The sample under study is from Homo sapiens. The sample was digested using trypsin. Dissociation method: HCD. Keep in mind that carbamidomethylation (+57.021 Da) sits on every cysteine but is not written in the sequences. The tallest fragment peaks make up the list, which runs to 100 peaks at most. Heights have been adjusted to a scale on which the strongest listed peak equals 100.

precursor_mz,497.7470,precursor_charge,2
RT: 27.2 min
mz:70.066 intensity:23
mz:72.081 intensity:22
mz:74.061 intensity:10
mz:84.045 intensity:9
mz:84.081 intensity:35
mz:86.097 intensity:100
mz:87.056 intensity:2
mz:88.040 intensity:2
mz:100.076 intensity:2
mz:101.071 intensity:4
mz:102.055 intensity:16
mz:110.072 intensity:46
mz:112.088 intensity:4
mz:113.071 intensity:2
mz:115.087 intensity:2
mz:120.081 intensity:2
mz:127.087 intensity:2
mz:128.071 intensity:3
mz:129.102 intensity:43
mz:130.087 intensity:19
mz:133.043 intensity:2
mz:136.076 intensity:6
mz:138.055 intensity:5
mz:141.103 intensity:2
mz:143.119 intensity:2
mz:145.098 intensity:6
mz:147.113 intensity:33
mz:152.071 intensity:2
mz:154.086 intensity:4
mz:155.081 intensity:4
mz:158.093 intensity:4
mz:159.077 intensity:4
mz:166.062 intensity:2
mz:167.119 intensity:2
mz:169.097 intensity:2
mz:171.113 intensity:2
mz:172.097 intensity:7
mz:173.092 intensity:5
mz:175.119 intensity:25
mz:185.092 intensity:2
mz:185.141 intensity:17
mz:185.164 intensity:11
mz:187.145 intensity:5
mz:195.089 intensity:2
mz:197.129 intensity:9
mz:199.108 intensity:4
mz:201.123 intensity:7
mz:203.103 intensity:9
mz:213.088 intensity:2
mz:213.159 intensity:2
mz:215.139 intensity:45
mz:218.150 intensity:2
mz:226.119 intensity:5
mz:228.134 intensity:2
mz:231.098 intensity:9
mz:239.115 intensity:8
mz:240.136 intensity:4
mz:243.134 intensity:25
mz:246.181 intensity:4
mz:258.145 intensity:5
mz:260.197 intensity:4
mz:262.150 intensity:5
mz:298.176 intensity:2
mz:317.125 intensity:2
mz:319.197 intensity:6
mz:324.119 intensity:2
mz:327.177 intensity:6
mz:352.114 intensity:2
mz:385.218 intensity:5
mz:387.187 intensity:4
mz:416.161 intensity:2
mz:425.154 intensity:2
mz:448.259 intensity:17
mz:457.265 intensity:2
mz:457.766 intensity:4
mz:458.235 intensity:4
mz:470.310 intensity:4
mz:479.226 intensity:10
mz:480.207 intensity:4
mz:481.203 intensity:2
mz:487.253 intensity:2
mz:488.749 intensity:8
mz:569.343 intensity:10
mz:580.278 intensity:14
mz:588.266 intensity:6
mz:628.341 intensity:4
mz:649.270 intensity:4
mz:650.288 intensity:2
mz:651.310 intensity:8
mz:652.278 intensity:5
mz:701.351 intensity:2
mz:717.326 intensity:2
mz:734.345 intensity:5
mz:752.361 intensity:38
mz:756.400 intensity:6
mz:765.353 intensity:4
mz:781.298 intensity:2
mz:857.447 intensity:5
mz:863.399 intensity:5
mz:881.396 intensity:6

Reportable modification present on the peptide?
No, none to report.

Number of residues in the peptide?
It contains 9 residues.

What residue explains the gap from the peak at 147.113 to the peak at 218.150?
The step is 71.037; alanine (A) has residue mass 71.037 and matches it.

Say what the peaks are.
86.097 imm L/I
215.139 a2
129.102 y1-18
752.361 y7
84.081 imm K-17
147.113 y1
243.134 b2
130.087 y1-17
102.055 imm E
580.278 y5
74.061 imm T
479.226 y4
84.045 imm E-18
651.310 y6
201.123 y2-17
881.396 y8
319.197 y3
734.345 y7-18
863.399 y8-18
218.150 y2
133.043 imm C(cam)

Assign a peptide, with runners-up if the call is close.
LETATCTAK
Conf.: high